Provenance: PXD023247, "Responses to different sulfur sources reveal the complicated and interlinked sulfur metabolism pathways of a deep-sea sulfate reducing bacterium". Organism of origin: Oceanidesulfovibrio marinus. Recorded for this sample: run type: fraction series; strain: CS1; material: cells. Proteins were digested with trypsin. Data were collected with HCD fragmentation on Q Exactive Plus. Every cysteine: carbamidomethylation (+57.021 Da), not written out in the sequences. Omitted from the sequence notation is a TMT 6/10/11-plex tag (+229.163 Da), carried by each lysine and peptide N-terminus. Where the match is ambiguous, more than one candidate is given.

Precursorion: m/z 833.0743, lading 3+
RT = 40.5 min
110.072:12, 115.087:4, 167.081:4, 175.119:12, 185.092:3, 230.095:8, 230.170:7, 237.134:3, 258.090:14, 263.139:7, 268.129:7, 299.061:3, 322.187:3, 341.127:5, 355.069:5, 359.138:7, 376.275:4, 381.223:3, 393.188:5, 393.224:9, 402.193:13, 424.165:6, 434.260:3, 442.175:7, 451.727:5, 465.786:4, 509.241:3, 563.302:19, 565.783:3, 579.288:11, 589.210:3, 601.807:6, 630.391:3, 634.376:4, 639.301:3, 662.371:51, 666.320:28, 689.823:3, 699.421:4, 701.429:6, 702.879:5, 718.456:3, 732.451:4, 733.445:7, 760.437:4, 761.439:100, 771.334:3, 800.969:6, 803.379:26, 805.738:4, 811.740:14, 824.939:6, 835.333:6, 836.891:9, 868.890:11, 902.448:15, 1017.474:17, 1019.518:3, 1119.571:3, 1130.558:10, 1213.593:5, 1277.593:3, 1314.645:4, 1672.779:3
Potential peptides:
1) GFEVVPCTTM[Oxidation]LDVHSGEAFR	99%
PTMs: oxidation on M10; Molecular formula: C106[13C]4H170N27[15N]O34S2; Calculated mass: 2496.1980 Da; Cleavages seen: 15 of 19; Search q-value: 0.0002; Observed mass: 2496.201 Da
Labelled peaks:
| m/z | ion |
|---|---|
| 110.072 | imm. H |
| 175.119 | y1 |
| 230.095 | internal PC-CO |
| 230.170 | tag ion |
| 237.134 | internal VH |
| 258.090 | internal PC |
| 322.187 | y2 |
| 341.127 | internal PCT-H2O |
| 359.138 | internal PCT |
| 393.188 | y7-H2O++ |
| 393.224 | y3 |
| 402.193 | y7++ |
| 434.260 | b2 |
| 451.727 | y8++ |
| 509.241 | y9++ |
| 563.302 | b3 |
| 565.783 | y10++ |
| 579.288 | y5 |
| 634.376 | a4 |
| 639.301 | y11++ |
| 662.371 | b4 |
| 666.320 | y6 |
| 689.823 | y12++ |
| 733.445 | a5 |
| 761.439 | b5 |
| 803.379 | y7 |
| 811.740 | precursor-CH4SO+++ |
| 836.891 | y15-CH4SO++ |
| 868.890 | y15++ |
| 902.448 | y8 |
| 1017.474 | y9 |
| 1119.571 | b8 |
| 1130.558 | y10 |
| 1213.593 | y11-CH4SO |
| 1277.593 | y11 |
| 1314.645 | y12-CH4SO |
| 1672.779 | y15-CH4SO |